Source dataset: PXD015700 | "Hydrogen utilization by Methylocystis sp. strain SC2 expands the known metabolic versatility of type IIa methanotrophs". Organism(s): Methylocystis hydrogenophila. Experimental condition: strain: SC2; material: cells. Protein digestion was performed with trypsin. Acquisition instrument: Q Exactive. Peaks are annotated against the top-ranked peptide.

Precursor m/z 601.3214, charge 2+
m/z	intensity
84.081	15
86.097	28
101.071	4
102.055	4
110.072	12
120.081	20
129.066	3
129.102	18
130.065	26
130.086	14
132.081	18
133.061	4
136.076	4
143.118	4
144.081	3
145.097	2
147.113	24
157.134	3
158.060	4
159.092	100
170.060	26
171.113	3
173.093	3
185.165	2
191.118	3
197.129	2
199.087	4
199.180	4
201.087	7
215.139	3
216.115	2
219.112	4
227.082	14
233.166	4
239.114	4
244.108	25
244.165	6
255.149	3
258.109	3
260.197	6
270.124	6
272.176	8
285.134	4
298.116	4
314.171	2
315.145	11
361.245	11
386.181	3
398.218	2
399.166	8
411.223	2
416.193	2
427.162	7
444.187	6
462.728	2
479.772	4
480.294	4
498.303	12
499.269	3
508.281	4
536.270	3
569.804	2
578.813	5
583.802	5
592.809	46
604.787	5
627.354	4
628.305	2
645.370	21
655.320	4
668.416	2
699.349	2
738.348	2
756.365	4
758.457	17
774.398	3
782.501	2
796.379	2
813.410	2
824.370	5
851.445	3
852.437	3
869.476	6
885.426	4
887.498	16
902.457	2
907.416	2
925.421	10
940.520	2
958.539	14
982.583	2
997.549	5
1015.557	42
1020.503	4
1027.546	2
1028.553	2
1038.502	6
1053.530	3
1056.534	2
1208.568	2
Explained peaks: y1 +K = 147.113 | y2 +L = 260.197 | y3 +T = 361.245 | y4 +H = 498.303 | y5 +F = 645.370 | y6 +I = 758.457 | y7 +E = 887.498 | y8 +A = 958.539 | y8 2+ = 479.772 | y9 +G = 1015.557 | y9 2+ = 508.281 | b2 +WG = 244.108 | b3 +A = 315.145 | b4 +E = 444.187 | y1-H2O = 129.102 | y1-NH3 = 130.086 | y4-H2O = 480.294 | y8-H2O = 940.520 | y9-H2O = 997.549 | a2 = 216.115 | a4 = 416.193 | precursor-NH3 2+ = 592.809 | internal-GA-CO = 101.071 | internal-GA = 129.066 | internal-AE-CO = 173.093 | internal-TL-H2O = 197.129 | internal-AE = 201.087 | internal-TL = 215.139 | internal-HT = 239.114 | internal-GAE = 258.109 | internal-FH = 285.134 | internal-AEI = 314.171 | internal-FHT = 386.181 | internal-IFH = 398.218 | internal-IFHT = 499.269 | K-NH3 immonium = 84.081 | L/I immonium = 86.097 | E immonium = 102.055 | H immonium = 110.072 | F immonium = 120.081 | W immonium = 159.092
Putative peptide: WGAEIFHTLK
Confidence in the match: confident, 99%
PTMs: none
Molecular formula: C58H84N14O14
Precursor error: -0.7 ppm
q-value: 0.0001
Neutral mass: 1200.628 Da
Residues the ladder does not order: none